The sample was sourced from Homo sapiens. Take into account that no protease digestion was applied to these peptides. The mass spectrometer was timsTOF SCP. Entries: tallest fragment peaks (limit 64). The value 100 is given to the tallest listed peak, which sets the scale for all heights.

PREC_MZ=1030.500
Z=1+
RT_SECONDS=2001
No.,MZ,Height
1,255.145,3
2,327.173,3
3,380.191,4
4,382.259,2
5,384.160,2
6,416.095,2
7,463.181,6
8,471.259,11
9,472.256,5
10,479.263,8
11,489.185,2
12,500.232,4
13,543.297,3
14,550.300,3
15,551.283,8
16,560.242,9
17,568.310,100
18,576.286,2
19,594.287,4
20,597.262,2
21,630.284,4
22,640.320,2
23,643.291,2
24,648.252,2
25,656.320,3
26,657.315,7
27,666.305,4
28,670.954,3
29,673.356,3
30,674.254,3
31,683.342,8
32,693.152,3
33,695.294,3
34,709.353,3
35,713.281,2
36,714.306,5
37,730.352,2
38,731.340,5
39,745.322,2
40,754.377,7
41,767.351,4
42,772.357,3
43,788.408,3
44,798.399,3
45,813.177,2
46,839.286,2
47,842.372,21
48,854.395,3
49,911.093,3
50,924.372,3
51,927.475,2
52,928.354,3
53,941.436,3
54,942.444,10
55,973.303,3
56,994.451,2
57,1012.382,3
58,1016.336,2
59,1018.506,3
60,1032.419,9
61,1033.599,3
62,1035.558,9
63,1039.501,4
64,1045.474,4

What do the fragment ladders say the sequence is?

Neutral precursor mass: 1029.493 Da, from m/z 1030.500 at charge 1+.

y series (read from the C-terminus; start 19.018, water plus a proton):
y ion 471.259: +452.241 = residues left unassigned
y ion 568.310: +97.051 = P
y ion 683.342: +115.032 = D
y ion 754.377: +71.035 = A
Remaining mass between the last y ion and MH+: 276.12 = possibly E + F (order not shown)

Here is the b series, read from the N-terminus and starting from a proton (1.007):
b ion 463.181: +462.174 = residues left unassigned
b ion 560.242: +97.061 = P
b ion 714.306: +154.064 = possibly G + P (order not shown)
b ion 842.372: +128.066 = Q
b ion 941.436: +99.064 = V
Last b -> MH+ - H2O (whole peptide): 71.05 = A

Combined: (276.12 Da)ADP(154.064 Da)QVA. These steps give only the mass of each gap.

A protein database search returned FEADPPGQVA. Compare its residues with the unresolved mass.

- FE: calculated 276.111, observed 276.12
- PG: calculated 154.074, observed 154.064
Total: 1029.477 Da calculated, 1029.493 Da from the precursor.

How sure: 99%
Fragment annotation: 380.19 = internal PPGQ | 463.18 = b4 | 471.26 = y5 | 472.26 = y5 13C | 479.26 = internal PPGQV | 551.28 = y6-NH3 | 560.24 = b5 | 568.31 = y6 | 666.31 = y7-NH3 | 683.34 = y7 | 714.31 = b7 | 754.38 = y8 | 842.37 = b8 | 941.44 = b9